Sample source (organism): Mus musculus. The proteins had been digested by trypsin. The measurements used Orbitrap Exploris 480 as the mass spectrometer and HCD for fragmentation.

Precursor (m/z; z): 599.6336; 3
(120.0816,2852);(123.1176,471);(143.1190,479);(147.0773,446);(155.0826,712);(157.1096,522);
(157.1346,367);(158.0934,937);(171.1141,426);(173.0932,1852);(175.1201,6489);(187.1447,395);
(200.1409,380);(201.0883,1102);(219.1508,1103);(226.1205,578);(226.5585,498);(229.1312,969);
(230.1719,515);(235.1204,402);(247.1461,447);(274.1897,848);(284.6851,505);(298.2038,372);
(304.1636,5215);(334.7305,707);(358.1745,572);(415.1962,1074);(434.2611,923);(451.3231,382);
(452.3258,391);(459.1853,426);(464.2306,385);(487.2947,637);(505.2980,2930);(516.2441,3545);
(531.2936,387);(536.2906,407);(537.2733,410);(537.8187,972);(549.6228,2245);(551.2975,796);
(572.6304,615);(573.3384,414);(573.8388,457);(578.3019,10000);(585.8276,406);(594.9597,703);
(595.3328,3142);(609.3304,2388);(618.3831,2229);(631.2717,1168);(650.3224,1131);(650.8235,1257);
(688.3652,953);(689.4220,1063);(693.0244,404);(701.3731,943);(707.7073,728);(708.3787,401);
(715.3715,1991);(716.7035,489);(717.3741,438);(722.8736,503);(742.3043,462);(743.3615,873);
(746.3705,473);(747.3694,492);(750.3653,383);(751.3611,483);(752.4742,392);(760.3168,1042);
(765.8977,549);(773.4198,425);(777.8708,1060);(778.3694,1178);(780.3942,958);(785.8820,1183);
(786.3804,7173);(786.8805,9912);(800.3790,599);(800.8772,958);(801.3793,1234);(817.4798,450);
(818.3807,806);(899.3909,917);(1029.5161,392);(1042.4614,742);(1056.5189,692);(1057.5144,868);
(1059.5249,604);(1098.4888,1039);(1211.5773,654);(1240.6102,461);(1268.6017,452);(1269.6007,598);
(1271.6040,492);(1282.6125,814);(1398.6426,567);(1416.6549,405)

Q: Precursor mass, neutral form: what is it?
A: Computed: 1795.879 Da. Method: (m/z − 1.00728) × 3.

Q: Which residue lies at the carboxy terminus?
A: R (arginine).

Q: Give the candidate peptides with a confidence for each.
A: (tmtpro)-EALAQREDM(ox)EER
Probability: 0.99

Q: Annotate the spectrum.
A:
y1-H2O	157.1096
y1-NH3	158.0934
y1	175.1201
y2	304.1636
y3-H2O	415.1962
b1	434.2611
b6^2	487.2947
b2	505.2980
y4-CH4SO	516.2441
parent-CH4SO^3	578.3019
b8^2	609.3304
b3	618.3831
y5-CH4SO	631.2717
b4	689.4220
b10^2	747.3694
y6-CH4SO	760.3168
b5	817.4798

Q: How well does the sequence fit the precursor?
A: The m/z calculates to 599.6304, so the error is +5.3 ppm.

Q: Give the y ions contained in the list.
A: y1 and y2.

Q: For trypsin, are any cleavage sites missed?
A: Number missed: 1, directly after R6.

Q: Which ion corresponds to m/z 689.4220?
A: Identity of m/z 689.4220: b4 - the first 4 residues (EALA), charge 1+.